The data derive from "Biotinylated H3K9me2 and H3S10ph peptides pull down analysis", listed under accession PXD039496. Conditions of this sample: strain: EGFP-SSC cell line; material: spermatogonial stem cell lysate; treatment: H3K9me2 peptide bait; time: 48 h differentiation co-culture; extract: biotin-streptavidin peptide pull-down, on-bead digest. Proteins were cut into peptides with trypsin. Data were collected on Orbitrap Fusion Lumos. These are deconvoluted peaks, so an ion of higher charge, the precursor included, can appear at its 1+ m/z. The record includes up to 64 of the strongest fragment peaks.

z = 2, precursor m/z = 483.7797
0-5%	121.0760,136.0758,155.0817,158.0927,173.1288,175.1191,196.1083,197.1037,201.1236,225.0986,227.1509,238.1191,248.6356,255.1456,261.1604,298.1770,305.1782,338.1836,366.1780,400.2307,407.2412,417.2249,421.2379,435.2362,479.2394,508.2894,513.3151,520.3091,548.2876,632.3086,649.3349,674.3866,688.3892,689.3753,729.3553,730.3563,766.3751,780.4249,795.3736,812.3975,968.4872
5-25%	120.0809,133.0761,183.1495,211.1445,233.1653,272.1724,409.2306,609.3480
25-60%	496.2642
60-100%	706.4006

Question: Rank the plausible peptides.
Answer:
1) FLPISHPR, 99%

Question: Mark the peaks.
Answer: 120.0809 F immonium; 158.0927 y1-NH3; 173.1288 internal IS-CO; 175.1191 y1; 183.1495 internal LP-CO; 197.1037 internal SH-CO; 201.1236 internal IS; 211.1445 internal LP; 225.0986 internal SH; 233.1653 a2; 248.6356 y4++; 255.1456 y2-NH3; 261.1604 b2; 272.1724 y2; 298.1770 internal PIS; 305.1782 y5++; 338.1836 internal ISH; 409.2306 y3; 435.2362 internal PISH; 479.2394 y4-NH3; 496.2642 y4; 609.3480 y5; 688.3892 y6-H2O; 689.3753 y6-NH3; 706.4006 y6

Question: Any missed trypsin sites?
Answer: It has none.

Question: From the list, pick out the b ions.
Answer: b2.

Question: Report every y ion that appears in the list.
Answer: y1, y2, y3, y4, y5 and y6.

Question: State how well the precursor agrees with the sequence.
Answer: From the calculated m/z, 483.7796, an error of +0.2 ppm follows.